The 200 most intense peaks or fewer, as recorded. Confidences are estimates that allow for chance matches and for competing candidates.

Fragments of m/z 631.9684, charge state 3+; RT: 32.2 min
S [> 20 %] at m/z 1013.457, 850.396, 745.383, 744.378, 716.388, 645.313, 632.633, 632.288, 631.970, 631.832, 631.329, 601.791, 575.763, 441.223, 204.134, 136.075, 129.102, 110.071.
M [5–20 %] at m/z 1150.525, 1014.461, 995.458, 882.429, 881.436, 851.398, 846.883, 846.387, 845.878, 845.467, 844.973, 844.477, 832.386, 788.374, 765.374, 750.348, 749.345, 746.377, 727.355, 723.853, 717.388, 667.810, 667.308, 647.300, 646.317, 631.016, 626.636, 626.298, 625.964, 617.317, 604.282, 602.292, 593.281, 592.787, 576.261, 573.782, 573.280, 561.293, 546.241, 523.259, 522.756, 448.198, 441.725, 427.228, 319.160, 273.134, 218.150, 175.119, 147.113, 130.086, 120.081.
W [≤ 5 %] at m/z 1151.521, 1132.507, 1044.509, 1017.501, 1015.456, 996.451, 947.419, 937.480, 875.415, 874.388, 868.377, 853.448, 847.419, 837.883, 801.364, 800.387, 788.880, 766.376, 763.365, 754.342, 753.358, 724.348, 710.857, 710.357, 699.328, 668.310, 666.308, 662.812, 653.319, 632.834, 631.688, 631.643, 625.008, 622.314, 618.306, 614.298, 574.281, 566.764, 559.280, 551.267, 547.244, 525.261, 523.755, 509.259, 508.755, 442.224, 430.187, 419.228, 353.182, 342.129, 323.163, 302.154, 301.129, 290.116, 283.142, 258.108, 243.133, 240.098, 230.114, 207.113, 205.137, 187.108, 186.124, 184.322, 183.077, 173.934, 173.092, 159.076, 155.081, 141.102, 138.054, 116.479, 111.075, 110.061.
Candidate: RGQTCVVHYTGMLEDGK, 0.99
Elemental formula: C79H128N24O26S2
Share of listed intensity explained: 71%
Neutral mass: 1892.883 Da
Stretches of unproven order: R1-C5
Peak identities: [(147.11, "y1+"), (204.13, "y2+"), (319.16, "y3+"), (448.20, "y4+"), (561.29, "y5+"), (749.35, "y7+"), (850.40, "y8+"), (1013.46, "y9+"), (1150.53, "y10+"), (575.76, "y10++"), (546.24, "b5+"), (645.31, "b6+"), (323.16, "b6++"), (744.38, "b7+"), (881.44, "b8+"), (441.22, "b8++"), (1044.51, "b9+"), (522.76, "b9++"), (573.28, "b10++"), (601.79, "b11++"), (667.31, "b12++"), (723.85, "b13++"), (788.37, "b14++"), (845.88, "b15++"), (874.39, "b16++"), (129.10, "y1-H2O+"), (130.09, "y1-NH3+"), (186.12, "y2-H2O+"), (187.11, "y2-NH3+"), (430.19, "y4-H2O+"), (832.39, "y8-H2O+"), (995.46, "y9-H2O+"), (1132.51, "y10-H2O+"), (566.76, "y10-H2O++"), (666.31, "y12-NH3++"), (727.36, "b7-NH3+"), (592.79, "b11-H2O++"), (593.28, "b11-NH3++"), (617.32, "a6+"), (716.39, "a7+"), (853.45, "a8+"), (625.96, "prec-H2O+++"), (626.30, "prec-NH3+++"), (631.97, "prec+++"), (159.08, "internal-TG"), (230.11, "internal-QT"), (243.13, "internal-LE"), (273.13, "internal-HY-CO"), (290.12, "internal-TGM"), (301.13, "internal-HY"), (302.15, "internal-CVV"), (110.07, "imm. H"), (136.08, "imm. Y"), (111.08, "imm. H isotope"), (205.14, "y2+ isotope"), (441.73, "b8++ isotope"), (442.22, "b8++ 2nd isotope"), (523.26, "b9++ isotope"), (547.24, "b5+ isotope"), (573.78, "b10++ isotope"), (574.28, "b10++ 2nd isotope"), (576.26, "y10++ isotope"), (602.29, "b11++ isotope"), (626.64, "prec-NH3+++ isotope"), (646.32, "b6+ isotope"), (667.81, "b12++ isotope"), (668.31, "b12++ 2nd isotope"), (717.39, "a7+ isotope"), (724.35, "b13++ isotope"), (745.38, "b7+ isotope"), (750.35, "y7+ isotope"), (788.88, "b14++ isotope"), (846.39, "b15++ isotope"), (846.88, "b15++ 2nd isotope"), (851.40, "y8+ isotope"), (1014.46, "y9+ isotope"), (1015.46, "y9+ 2nd isotope"), (1151.52, "y10+ isotope")]

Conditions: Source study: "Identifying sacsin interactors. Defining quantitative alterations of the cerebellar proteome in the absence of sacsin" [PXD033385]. Species listed for the study: Homo sapiens and Mus musculus. The sample: strain: C57BL/6; material: cerebellum; genotype: wild type; extract: whole tissue lysate (8 M urea); method: Orbitrap Exploris 480. Protein digestion was performed with trypsin. Fragmented by HCD.